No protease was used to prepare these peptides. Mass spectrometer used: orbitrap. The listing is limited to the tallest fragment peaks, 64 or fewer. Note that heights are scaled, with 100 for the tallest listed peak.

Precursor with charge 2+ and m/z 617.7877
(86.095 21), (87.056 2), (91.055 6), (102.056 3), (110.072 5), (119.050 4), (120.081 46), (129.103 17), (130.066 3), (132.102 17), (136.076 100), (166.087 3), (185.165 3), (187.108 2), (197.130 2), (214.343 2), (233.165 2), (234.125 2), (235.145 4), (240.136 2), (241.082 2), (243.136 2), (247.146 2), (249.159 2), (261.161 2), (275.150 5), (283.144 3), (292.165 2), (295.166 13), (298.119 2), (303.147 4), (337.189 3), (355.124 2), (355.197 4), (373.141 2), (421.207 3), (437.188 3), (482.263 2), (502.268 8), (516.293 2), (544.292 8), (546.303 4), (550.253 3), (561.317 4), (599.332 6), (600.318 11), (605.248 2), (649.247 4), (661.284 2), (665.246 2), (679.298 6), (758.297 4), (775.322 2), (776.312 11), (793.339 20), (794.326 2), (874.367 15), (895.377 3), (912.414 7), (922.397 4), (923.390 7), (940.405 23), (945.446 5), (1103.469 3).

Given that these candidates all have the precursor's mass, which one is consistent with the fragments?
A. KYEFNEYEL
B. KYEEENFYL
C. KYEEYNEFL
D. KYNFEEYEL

(B)
Per candidate, the matched b and y ions number 4 for A, 9 for B, 5 for C and 3 for D.

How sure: very strong
Fragment ions:
  132.10 y1
  295.17 y2
  292.17 b2
  421.21 b3
  550.25 b4
  679.30 b5
  793.34 b6
  940.41 b7
  1103.47 b8
  661.28 b5-H2O
  775.32 b6-H2O
  776.31 b6-NH3
  922.40 b7-H2O
  923.39 b7-NH3
  912.41 a7
  86.10 immonium L/I
  87.06 immonium N
  102.06 immonium E
  120.08 immonium F
  136.08 immonium Y